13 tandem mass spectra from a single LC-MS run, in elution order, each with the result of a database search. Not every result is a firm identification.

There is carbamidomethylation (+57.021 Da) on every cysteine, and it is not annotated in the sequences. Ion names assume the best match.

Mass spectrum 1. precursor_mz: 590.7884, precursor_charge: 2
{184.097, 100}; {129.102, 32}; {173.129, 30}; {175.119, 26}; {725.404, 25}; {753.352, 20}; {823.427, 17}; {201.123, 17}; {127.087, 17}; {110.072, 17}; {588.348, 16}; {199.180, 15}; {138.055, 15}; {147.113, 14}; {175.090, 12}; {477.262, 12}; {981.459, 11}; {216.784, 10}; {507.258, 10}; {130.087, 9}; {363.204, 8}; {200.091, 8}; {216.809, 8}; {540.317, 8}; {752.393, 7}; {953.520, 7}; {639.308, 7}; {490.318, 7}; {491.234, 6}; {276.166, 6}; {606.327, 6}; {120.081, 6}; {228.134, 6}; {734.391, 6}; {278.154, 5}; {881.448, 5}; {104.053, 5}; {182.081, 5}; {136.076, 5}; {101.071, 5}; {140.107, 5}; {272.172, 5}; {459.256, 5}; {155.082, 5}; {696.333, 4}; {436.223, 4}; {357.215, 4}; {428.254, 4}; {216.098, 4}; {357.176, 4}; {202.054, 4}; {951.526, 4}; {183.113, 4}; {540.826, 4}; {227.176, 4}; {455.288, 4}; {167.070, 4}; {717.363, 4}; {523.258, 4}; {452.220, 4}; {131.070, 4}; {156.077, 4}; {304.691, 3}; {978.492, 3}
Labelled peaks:
  101.07 imm(Q)
  104.05 imm(M)
  129.10 y1-H2O
  130.09 y1-NH3
  147.11 y1
  155.08 b2-CH4SO
  278.15 y2
  436.22 y4
  452.22 b8++
  507.26 y5
  606.33 y6
  717.36 y7-NH3
  734.39 y7
Sequence: AM[Oxidation]K[Succinyl]QVAGTMK
Confidence: probable, 90%
Molecular formula: C48H85N13O17S2
Share of listed intensity explained: 17%

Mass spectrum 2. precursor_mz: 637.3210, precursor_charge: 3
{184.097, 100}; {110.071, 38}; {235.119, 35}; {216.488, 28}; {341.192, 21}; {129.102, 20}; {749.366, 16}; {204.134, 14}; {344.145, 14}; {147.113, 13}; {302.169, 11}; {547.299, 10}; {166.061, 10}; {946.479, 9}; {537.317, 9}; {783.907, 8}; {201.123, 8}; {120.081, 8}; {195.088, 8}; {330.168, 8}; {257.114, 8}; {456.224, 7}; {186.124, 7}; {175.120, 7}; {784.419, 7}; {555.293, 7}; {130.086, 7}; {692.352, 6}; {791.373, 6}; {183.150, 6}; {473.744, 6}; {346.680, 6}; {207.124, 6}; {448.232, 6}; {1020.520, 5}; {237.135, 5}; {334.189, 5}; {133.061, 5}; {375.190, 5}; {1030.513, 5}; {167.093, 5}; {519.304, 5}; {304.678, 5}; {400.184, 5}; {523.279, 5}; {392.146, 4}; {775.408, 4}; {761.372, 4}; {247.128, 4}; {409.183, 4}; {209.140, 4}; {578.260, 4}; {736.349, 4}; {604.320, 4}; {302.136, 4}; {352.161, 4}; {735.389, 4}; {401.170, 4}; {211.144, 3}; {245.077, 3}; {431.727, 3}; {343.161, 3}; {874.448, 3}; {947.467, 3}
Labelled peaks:
  110.07 imm(H)
  129.10 y1-H2O
  130.09 y1-NH3
  147.11 y1
  186.12 y2-H2O
  204.13 y2
  330.17 b5-H2O++
  334.19 internal-PHV
  341.19 y3
  344.15 b2
  346.68 y6++
  352.16 internal-HVD
  375.19 y7++
  409.18 internal-GHVD
  431.73 y8++
  448.23 internal-PHVN
  456.22 y4
  473.74 y9-NH3++
  547.30 internal-PHVNV
  555.29 y5
  578.26 b4
  604.32 internal-PHVNVG
  692.35 y6
  735.39 y14++
  749.37 y7
  775.41 y15-NH3++
  783.91 y15++
  791.37 b6
  946.48 y9-NH3
  947.47 b8
  1020.52 y10
  1030.51 b9-H2O
Sequence: DK[Succinyl]PHVNVGTIGHVDHGK
Confidence: secure, 99%
Molecular formula: C82H128N26O27
Share of listed intensity explained: 46%

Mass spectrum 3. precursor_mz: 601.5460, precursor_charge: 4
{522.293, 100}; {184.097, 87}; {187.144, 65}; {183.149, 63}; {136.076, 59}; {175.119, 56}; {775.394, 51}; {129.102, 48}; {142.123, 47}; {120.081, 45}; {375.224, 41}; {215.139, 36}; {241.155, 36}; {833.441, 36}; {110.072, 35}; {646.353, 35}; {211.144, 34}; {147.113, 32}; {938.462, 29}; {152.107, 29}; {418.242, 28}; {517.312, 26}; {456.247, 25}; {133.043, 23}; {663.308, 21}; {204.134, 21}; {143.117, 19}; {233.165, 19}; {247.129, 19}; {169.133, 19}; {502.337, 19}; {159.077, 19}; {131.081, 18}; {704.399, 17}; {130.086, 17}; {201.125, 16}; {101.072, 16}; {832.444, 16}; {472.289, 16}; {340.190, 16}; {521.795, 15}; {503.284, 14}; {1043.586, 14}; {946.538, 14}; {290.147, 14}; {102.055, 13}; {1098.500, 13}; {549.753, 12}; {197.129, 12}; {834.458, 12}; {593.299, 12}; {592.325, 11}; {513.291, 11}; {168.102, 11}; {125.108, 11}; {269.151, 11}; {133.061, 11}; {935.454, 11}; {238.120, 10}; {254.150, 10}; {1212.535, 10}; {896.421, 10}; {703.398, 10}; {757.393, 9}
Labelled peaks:
  101.07 imm(Q)
  102.06 imm(E)
  110.07 imm(H)
  133.04 imm(C(cam))
  136.08 imm(Y)
  175.12 y1
  187.14 a2
  197.13 b2-H2O
  215.14 b2
  254.15 b3-H2O
  290.15 y2
  418.24 y3
  517.31 y4
  549.75 y8++
  646.35 y5
  757.39 y6-H2O
  775.39 y6
  938.46 y7
  1098.50 y8
  1212.54 y9
Sequence: LTGIK[Succinyl]HELQANCYEEVKDR
Confidence: secure, 99%
Molecular formula: C102H163N29O36S
Share of listed intensity explained: 34%

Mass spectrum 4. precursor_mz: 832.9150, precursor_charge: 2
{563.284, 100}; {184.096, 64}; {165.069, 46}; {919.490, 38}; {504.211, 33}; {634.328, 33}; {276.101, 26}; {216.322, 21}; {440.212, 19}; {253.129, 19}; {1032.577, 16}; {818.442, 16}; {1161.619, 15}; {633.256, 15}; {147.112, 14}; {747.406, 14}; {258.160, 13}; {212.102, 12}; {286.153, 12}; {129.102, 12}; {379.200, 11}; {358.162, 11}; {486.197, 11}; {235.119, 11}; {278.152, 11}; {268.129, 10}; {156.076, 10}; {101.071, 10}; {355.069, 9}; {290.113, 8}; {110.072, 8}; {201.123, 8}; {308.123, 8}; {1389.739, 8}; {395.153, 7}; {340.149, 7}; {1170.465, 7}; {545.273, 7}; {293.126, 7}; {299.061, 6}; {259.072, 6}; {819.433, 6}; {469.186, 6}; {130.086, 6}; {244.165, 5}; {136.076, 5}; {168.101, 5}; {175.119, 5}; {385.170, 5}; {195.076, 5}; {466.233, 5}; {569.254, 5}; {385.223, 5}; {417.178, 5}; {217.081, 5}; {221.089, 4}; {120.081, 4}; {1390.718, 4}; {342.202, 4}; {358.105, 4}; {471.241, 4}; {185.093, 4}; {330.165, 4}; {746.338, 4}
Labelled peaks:
  101.07 imm(Q)
  129.10 y1-H2O
  130.09 y1-NH3
  147.11 y1
  185.09 internal-PS
  212.10 b2-CH4SO
  259.07 b2-NH3
  276.10 b2
  278.15 y2
  330.17 internal-K[Succinyl]E-CO
  340.15 internal-K[Succinyl]E-H2O
  358.16 internal-K[Succinyl]E
  379.20 y3
  417.18 internal-PSTM
  440.21 b3-CH4SO
  466.23 y4
  471.24 internal-K[Succinyl]EI
  486.20 b3-H2O
  504.21 b3
  545.27 y5-H2O
  563.28 y5
  569.25 b4-CH4SO
  633.26 b4
  634.33 y6
  746.34 b5
  747.41 y7
  818.44 y8
  919.49 y9
  1032.58 y10
  1161.62 y11
  1389.74 y12
Sequence: M[Oxidation]QK[Succinyl]EITALAPSTMK
Confidence: secure, 99%
Molecular formula: C70H121N17O25S2
Share of listed intensity explained: 58%

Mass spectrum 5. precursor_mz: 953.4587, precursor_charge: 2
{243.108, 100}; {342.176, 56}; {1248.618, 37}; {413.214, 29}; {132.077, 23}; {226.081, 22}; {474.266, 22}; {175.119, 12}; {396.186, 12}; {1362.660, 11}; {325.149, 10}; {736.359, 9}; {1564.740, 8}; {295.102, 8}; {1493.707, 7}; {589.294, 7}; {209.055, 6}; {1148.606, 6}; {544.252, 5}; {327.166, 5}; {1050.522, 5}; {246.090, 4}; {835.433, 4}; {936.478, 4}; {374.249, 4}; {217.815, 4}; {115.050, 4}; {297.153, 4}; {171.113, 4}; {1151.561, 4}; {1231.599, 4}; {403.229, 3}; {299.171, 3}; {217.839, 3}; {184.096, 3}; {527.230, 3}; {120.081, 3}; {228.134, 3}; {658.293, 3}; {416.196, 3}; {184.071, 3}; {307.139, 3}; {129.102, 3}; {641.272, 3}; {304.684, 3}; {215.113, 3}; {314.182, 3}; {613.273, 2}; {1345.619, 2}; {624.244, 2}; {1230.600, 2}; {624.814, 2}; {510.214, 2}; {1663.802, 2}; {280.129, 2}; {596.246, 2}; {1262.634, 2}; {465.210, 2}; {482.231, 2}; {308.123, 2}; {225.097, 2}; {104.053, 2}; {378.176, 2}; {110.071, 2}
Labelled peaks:
  104.05 imm(M)
  120.08 imm(F)
  171.11 internal-VA
  175.12 y1
  215.11 a2
  225.10 b2-H2O
  226.08 b2-NH3
  228.13 internal-QV
  243.11 b2
  246.09 internal-MN
  299.17 internal-QVA
  314.18 a3
  325.15 b3-NH3
  342.18 b3
  396.19 b4-NH3
  403.23 y2
  413.21 b4
  416.20 internal-VAMN
  474.27 y3
  527.23 b5-NH3
  544.25 b5
  589.29 y4
  624.81 y10++
  641.27 b6-NH3
  658.29 b6
  736.36 y5
  835.43 y6
  936.48 y7
  1050.52 y8
  1151.56 y9
  1230.60 y10-H2O
  1231.60 y10-NH3
  1248.62 y10
  1362.66 y11
  1493.71 y12
  1564.74 y13
  1663.80 y14
Sequence: NQVAMNPTNTVFDAK[Succinyl]R
Confidence: secure, 99%
Molecular formula: C80H128N24O28S
Share of listed intensity explained: 80%

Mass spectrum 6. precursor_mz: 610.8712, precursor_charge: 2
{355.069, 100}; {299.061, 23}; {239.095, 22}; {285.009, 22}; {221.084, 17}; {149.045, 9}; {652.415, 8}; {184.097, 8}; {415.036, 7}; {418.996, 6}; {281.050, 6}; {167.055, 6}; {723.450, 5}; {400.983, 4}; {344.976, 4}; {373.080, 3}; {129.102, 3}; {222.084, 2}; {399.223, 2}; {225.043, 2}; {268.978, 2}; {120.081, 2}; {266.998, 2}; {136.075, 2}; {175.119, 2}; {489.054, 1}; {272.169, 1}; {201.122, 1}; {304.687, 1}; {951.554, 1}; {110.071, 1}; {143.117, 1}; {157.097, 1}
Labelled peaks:
  129.10 a2
  157.10 b2
  175.12 y1
  272.17 y2
  652.42 y6
  723.45 y7
  951.55 y8
Sequence: VGLK[Succinyl]APGIIPR
Confidence: probable, 90%
Molecular formula: C56H97N15O15
Share of listed intensity explained: 8%

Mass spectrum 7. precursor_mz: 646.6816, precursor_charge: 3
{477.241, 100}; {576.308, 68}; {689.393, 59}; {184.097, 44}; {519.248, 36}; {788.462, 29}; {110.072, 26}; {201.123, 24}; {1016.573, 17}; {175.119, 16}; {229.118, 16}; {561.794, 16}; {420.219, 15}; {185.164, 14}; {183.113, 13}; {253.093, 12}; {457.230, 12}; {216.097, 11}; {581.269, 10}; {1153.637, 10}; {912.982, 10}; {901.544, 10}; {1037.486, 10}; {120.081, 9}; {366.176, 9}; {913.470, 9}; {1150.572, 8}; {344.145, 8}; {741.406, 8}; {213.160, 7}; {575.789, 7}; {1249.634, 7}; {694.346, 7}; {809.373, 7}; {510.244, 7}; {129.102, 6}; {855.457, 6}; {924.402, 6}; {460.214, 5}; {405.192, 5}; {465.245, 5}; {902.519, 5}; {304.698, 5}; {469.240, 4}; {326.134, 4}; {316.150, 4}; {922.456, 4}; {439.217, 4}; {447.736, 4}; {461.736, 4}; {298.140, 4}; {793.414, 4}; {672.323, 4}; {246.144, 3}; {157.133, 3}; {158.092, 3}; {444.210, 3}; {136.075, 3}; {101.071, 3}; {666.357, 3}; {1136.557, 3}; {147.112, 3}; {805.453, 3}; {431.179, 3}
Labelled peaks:
  101.07 imm(Q)
  110.07 imm(H)
  158.09 y1-NH3
  175.12 y1
  185.16 internal-IV-CO
  201.12 a2
  213.16 internal-IV
  216.10 internal-SQ
  229.12 b2
  253.09 internal-HD
  298.14 internal-K[Succinyl]S-H2O
  316.15 internal-K[Succinyl]S
  344.15 internal-DK[Succinyl]
  366.18 internal-IHD
  420.22 y4
  431.18 internal-DK[Succinyl]S
  439.22 b3-H2O
  444.21 internal-K[Succinyl]SQ
  457.23 b3
  460.21 y5-NH3
  461.74 b7++
  465.25 internal-HDIV
  477.24 y5
  510.24 b8-H2O++
  519.25 b8++
  575.79 b9++
  576.31 y6
  672.32 b5
  689.39 y7
  741.41 y14++
  788.46 y8
  855.46 y15++
  901.54 y9
  912.98 y16++
  922.46 b7
  1016.57 y10
  1037.49 b8
  1150.57 b9
  1153.64 y11
  1249.63 b10
Sequence: LDK[Succinyl]SQIHDIVLVGGSTR
Confidence: secure, 99%
Molecular formula: C83H140N24O29
Share of listed intensity explained: 77%

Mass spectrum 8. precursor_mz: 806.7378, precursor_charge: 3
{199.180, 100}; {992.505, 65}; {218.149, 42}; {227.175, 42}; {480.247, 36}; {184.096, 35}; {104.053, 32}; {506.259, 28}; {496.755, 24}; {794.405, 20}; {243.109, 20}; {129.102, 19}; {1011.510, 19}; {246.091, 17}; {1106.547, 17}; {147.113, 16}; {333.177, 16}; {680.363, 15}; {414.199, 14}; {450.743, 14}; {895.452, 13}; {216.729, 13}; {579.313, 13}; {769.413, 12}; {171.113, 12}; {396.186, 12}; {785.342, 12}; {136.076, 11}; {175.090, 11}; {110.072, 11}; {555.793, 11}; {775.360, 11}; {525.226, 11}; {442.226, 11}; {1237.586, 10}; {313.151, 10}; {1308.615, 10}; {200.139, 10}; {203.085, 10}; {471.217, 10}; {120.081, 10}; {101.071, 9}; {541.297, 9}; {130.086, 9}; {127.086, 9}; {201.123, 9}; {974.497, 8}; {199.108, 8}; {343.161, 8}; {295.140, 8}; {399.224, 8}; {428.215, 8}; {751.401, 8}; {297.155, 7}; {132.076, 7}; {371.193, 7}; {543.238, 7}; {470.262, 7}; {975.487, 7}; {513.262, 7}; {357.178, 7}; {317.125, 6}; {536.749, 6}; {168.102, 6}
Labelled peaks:
  101.07 imm(Q)
  104.05 imm(M)
  120.08 imm(F)
  129.10 y1-H2O
  130.09 y1-NH3
  147.11 y1
  171.11 internal-IG
  175.09 internal-AM-CO
  199.11 internal-PT
  199.18 a2
  200.14 y2-H2O
  201.12 y2-NH3
  203.09 internal-AM
  218.15 y2
  227.18 b2
  243.11 internal-NQ
  246.09 internal-MN
  295.14 internal-NPT-H2O
  313.15 internal-NPT
  317.13 internal-AMN
  333.18 y3
  343.16 internal-K[Succinyl]N
  357.18 internal-IGDA
  371.19 internal-AAK[Succinyl]
  399.22 b4
  414.20 internal-AK[Succinyl]N
  442.23 b8++
  470.26 b5
  471.22 internal-K[Succinyl]NQ
  480.25 y4
  496.76 y9++
  506.26 b9++
  541.30 b6
  555.79 b10++
  579.31 y5
  680.36 y6
  751.40 b7-H2O
  769.41 b7
  794.41 y7
  895.45 y8
  974.50 y9-H2O
  992.51 y9
  1011.51 b9
  1106.55 y10
  1237.59 y11
  1308.62 y12
Sequence: LIGDAAK[Succinyl]NQVAMNPTNTVFDAK
Confidence: secure, 99%
Molecular formula: C104H168N28O36S
Share of listed intensity explained: 81%

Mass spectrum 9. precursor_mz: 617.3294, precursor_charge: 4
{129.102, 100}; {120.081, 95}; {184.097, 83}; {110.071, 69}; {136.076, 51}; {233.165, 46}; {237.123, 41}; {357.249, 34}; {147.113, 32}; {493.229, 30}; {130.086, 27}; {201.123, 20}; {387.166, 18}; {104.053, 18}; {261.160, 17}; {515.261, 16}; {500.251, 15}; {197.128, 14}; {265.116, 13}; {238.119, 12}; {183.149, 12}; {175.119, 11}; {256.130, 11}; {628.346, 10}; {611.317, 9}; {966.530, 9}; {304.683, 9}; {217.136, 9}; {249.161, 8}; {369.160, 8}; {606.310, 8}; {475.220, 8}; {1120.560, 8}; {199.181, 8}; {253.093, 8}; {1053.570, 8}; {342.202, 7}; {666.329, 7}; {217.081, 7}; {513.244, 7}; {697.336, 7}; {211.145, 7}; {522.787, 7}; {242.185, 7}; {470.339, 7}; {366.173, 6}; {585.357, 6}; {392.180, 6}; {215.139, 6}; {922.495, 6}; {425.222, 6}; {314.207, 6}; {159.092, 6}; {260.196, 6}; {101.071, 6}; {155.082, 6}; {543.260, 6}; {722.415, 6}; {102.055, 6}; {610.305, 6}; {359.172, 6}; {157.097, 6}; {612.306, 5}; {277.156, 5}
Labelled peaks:
  110.07 imm(H)
  120.08 imm(F)
  129.10 y1-H2O
  130.09 y1-NH3
  136.08 imm(Y)
  147.11 y1
  233.17 a2
  242.19 y2-H2O
  260.20 y2
  261.16 b2
  357.25 y3
  470.34 y4
  513.24 internal-FK[Succinyl]H
  585.36 y5
  666.33 b16+++
  722.42 y6
  966.53 y8
  1053.57 y9
  1120.56 b9-NH3
Sequence: LFFK[Succinyl]HVAGHYISPFHDIPLK
Confidence: probable, 90%
Molecular formula: C121H172N28O28
Share of listed intensity explained: 50%

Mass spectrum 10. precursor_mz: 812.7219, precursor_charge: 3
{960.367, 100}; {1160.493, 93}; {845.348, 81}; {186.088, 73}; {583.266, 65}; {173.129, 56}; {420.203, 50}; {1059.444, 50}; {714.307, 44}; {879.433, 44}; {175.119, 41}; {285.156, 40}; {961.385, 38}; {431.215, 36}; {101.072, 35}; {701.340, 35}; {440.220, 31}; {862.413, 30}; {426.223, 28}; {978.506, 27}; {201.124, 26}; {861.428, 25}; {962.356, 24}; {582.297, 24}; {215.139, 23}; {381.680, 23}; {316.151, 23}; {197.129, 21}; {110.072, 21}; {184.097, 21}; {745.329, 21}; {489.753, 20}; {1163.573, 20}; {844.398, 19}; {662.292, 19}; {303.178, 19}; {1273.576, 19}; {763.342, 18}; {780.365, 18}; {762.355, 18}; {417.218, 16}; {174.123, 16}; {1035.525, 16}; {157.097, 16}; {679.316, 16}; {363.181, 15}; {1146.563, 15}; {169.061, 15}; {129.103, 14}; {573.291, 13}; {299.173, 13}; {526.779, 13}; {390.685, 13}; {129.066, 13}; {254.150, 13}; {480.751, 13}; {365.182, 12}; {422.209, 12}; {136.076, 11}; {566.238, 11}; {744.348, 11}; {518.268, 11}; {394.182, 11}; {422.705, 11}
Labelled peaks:
  101.07 a1
  110.07 imm(H)
  129.10 internal-VG-CO
  136.08 imm(Y)
  157.10 internal-VG
  173.13 internal-TV-CO
  175.12 y1
  186.09 internal-GQ
  197.13 internal-IT-H2O
  201.12 internal-TV
  215.14 internal-IT
  285.16 internal-VGQ
  299.17 internal-GQI
  316.15 internal-TVD
  363.18 y3
  381.68 b6-H2O++
  390.69 b6++
  394.18 b3
  420.20 y4
  431.22 b7-H2O++
  440.22 b7++
  480.75 b8-H2O++
  489.75 b8++
  518.27 b9++
  566.24 y5-NH3
  573.29 b10-H2O++
  582.30 b10++
  583.27 y5
  662.29 b5-NH3
  679.32 b5
  714.31 y6
  762.36 b6-H2O
  763.34 b6-NH3
  780.37 b6
  845.35 y7
  861.43 b7-H2O
  862.41 b7-NH3
  879.43 b7
  960.37 y8
  978.51 b8
  1035.53 b9
  1059.44 y9
  1146.56 b10-NH3
  1160.49 y10
  1163.57 b10
  1273.58 y11
Sequence: QQHGK[Succinyl]TVVGQITVDMMYGGMR
Confidence: secure, 99%
Molecular formula: C102H166N30O33S3
Share of listed intensity explained: 81%

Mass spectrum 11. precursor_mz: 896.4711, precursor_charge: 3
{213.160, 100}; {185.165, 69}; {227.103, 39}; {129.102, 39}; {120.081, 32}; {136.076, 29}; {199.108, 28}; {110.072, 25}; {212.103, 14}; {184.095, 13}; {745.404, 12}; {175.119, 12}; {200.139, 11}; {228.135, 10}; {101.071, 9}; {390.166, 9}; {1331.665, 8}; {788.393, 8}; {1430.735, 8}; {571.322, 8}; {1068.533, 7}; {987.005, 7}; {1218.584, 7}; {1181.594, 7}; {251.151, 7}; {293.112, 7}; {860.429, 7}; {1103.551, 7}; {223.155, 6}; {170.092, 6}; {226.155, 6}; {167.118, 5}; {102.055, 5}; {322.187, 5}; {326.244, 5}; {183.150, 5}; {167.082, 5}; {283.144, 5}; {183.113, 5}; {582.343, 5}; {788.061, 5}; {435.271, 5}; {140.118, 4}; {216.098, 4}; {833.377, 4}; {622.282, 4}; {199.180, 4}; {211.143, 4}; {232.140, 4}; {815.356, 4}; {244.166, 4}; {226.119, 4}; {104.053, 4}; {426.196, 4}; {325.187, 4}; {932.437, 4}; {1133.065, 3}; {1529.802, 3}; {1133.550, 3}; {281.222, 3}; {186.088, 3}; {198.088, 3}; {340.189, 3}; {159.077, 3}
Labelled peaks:
  102.06 imm(E)
  120.08 imm(F)
  136.08 imm(Y)
  159.08 internal-GT
  175.12 y1
  183.15 internal-LP-CO
  185.17 a2
  198.09 internal-GGT-H2O
  199.11 internal-PE-CO
  211.14 internal-LP
  213.16 b2
  216.10 internal-GGT
  227.10 internal-PE
  293.11 internal-EY
  322.19 y2
  326.24 b3
  340.19 internal-LPE
  390.17 internal-PEY
  435.27 y3
  582.34 y4
  745.40 y5
  788.06 y19+++
  788.39 y19+++ isotope
  860.43 y6
  987.01 y16++
  1068.53 y17++
  1103.55 y8
  1133.07 y18++
  1181.59 y19++
  1218.58 y9
  1331.67 y10
  1430.74 y11
  1529.80 y12
Sequence: VLLPEYGGTK[Succinyl]VVLDDKDYFLFR
Confidence: secure, 99%
Molecular formula: C127H191N27O37
Share of listed intensity explained: 67%

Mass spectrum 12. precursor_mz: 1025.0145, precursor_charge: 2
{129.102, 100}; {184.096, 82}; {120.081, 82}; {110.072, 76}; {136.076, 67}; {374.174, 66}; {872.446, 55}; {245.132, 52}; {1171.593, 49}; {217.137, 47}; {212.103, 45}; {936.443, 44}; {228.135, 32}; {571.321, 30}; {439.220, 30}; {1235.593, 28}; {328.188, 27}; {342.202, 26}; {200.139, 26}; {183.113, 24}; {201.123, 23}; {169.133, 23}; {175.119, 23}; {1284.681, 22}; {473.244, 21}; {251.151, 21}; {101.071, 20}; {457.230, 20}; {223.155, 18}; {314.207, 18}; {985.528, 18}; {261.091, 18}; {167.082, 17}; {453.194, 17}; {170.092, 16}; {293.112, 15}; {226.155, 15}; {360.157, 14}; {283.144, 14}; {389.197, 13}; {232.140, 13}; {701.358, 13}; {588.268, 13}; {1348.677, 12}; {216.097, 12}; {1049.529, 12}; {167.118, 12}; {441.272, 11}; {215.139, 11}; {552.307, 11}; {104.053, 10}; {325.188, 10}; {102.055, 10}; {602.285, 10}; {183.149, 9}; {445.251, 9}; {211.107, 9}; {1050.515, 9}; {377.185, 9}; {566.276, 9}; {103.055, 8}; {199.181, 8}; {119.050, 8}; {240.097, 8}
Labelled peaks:
  102.06 imm(E)
  104.05 imm(M)
  175.12 y1
  217.14 a2
  245.13 b2
  360.16 internal-MEV
  374.17 b3
  389.20 y3-CH4SO
  439.22 internal-EVK[Succinyl]-H2O
  441.27 internal-VK[Succinyl]L
  445.25 a4
  453.19 y3
  457.23 internal-EVK[Succinyl]
  473.24 b4
  566.28 y4
  588.27 internal-MEVK[Succinyl]
  701.36 b5
  872.45 b14++
  936.44 y7
  985.53 y8-CH4SO
  1049.53 y8
  1171.59 y10-CH4SO
  1235.59 y10
  1284.68 y11-CH4SO
  1348.68 y11
Sequence: LMEVK[Succinyl]LGELPSWIM[Oxidation]MR
Confidence: uncertain, 50%
Next best: LMEVK[Succinyl]LGELPSWIMM[Oxidation]R, uncertain, 50%
Localization is not certain.

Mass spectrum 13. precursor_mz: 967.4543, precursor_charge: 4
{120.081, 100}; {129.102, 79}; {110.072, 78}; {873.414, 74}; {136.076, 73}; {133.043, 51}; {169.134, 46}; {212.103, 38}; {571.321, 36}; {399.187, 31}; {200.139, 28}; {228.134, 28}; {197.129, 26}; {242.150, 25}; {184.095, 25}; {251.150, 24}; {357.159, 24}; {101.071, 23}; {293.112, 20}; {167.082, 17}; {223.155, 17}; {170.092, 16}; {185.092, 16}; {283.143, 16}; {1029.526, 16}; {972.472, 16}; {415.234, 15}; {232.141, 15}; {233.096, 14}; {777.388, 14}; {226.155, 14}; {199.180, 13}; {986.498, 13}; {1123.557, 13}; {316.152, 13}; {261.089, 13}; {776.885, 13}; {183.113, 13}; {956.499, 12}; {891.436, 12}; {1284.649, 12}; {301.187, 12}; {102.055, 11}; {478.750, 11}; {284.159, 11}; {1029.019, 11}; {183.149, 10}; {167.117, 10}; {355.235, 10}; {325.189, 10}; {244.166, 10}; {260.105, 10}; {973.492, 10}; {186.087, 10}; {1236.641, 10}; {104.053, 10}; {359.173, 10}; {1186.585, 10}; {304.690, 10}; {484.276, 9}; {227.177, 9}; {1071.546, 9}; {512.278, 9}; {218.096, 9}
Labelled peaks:
  101.07 imm(Q)
  102.06 a1
  104.05 imm(M)
  110.07 imm(H)
  120.08 imm(F)
  129.10 y1-H2O
  133.04 imm(C(cam))
  136.08 imm(Y)
  226.16 y2-H2O
  233.10 a2
  244.17 y2
  261.09 b2
  284.16 y3-NH3
  301.19 y3
  316.15 internal-SDI
  357.16 internal-VCP
  359.17 internal-CVV
  399.19 internal-PVSD
  415.23 y4
  776.89 y14++
  777.39 y14++ isotope
  873.41 y8
  972.47 y16++
  986.50 y9
  1029.02 y17++
  1029.53 y17++ isotope
  1123.56 y10
  1186.59 y20++
  1236.64 y11
  1284.65 y22++
Sequence: EMFGSGTACVVCPVSDILYK[Succinyl]GQMLHIPTMENGPK
Confidence: probable, 90%
Molecular formula: C167H264N42O53S5
Share of listed intensity explained: 58%

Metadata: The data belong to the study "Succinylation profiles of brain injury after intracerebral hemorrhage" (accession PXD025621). The sample analysed here came from Mus musculus. Proteins were subjected to digestion with trypsin. For these measurements the instrument was Q Exactive HF and fragmentation was done by HCD.